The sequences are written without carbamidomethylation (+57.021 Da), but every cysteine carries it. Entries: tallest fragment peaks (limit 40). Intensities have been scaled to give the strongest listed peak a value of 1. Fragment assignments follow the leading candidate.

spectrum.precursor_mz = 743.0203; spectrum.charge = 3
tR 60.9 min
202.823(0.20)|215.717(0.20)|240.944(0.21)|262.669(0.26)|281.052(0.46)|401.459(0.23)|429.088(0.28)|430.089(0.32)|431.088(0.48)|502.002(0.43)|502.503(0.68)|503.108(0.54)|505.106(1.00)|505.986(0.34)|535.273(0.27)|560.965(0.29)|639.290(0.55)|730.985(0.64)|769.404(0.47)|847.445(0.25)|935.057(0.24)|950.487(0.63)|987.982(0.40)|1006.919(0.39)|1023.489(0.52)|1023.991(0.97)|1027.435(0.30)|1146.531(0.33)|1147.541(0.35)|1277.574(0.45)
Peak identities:
  950.487 y9
  1146.531 b10
  1277.574 b11
  639.290 b6-H2O
  1147.541 b10 13C
Best candidate: ITTEDPLNDFMPDTGTIIAY
Chance of being right: 0.60
Precursor neutral mass: 2226.039 Da

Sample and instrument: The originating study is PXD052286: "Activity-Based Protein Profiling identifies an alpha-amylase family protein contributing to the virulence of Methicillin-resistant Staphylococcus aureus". The specimen is from Staphylococcus aureus. Experimental condition: strain: USA300 JE2; material: cells; medium: tryptic soy agar with 100 mM MgCl2; time: 24 h growth; extract: streptavidin enrichment of probe-labelled proteins. Digested with trypsin. These are CID spectra acquired on LTQ Orbitrap.